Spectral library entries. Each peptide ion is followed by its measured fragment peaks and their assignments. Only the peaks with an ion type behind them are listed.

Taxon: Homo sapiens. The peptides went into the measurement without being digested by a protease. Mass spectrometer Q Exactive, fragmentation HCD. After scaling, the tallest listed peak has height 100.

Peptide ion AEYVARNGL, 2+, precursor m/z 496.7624
72.082	19	imm V
84.045	7	imm E-H2O
86.097	100	imm L/I
102.055	13	imm E
132.102	26	y1+
136.076	35	imm Y
173.092	36	a2+
189.123	5	y2+
201.087	33	b2+
235.144	12	YV-CO internal
263.139	4	YV internal
364.150	10	b3+
396.723	4	y7++
459.267	5	y4+
530.305	41	y5+
629.374	30	y6+
792.436	47	y7+
Estimated probability: 99%

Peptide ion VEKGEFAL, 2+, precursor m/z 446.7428
72.082	78	imm V
84.045	3	imm E-H2O
84.081	18	imm K-NH3
86.097	99	imm L/I
102.055	6	imm E
120.081	28	imm F
132.102	100	y1+
187.071	3	GE internal
191.118	3	FA-CO internal
201.123	20	a2+
203.139	24	y2+
219.114	5	FA internal
229.118	13	b2+
240.135	4	EK-H2O internal
258.145	3	EK internal
315.166	3	EKG internal
334.140	6	GEF internal
345.676	5	b6++
405.175	8	GEFA internal
462.235	9	KGEF internal
543.278	7	b5+
664.366	20	y6+
672.333	2	b6-H2O+
690.345	19	b6+
733.386	3	a7+
743.373	4	b7-H2O+
761.382	22	b7+
775.396	4	y7-H2O+
793.408	14	y7+
Estimated probability: 99%